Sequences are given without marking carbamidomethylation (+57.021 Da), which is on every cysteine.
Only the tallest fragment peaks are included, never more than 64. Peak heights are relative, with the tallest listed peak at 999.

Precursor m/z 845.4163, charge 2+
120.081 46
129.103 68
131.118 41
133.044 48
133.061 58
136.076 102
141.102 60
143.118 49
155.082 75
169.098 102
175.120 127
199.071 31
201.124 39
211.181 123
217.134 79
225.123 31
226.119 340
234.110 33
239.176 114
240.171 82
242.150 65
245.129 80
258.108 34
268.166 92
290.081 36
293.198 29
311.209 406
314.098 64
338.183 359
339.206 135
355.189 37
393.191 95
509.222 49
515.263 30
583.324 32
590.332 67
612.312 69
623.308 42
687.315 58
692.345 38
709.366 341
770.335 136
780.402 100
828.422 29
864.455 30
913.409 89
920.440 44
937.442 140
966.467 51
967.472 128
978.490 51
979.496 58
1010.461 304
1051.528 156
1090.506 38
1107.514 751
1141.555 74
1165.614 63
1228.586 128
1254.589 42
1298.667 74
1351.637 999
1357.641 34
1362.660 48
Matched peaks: immonium F 120.081 | immonium Y 136.076 | a2 141.102 | PG internal 155.082 | b2 169.098 | y1 175.120 | PF-28 internal 217.134 | b3 226.119 | PF internal 245.129 | PGI internal 268.166 | a4 311.209 | y2 338.183 | b4 339.206 | b6 583.324 | y5 687.315 | y7 913.409 | y8 1010.461 | y9 1107.514 | y10 1254.589 | y11 1351.637
Leading candidate: APGIPFPPPEYADYR
Match confidence: 99%
Mods: none
Elemental formula: C81H112N18O22
Mass error: -1.1 ppm
Matched intensity: 58%
Species: Streptomyces rimosus

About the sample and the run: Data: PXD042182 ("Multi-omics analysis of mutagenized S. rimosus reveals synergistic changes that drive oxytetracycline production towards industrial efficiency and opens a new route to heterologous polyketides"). The sample under study is from Streptomyces rimosus subsp. rimosus. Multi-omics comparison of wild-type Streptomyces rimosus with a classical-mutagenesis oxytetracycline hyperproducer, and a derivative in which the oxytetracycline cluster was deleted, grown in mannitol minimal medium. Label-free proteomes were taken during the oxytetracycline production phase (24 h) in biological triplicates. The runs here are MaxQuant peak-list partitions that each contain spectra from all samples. Conditions of this sample: material: cells. The digest was prepared with trypsin. Measurements were performed with Q Exactive HF as the instrument. Fragment peaks have been charge-reduced to 1+ wherever their charge could be determined.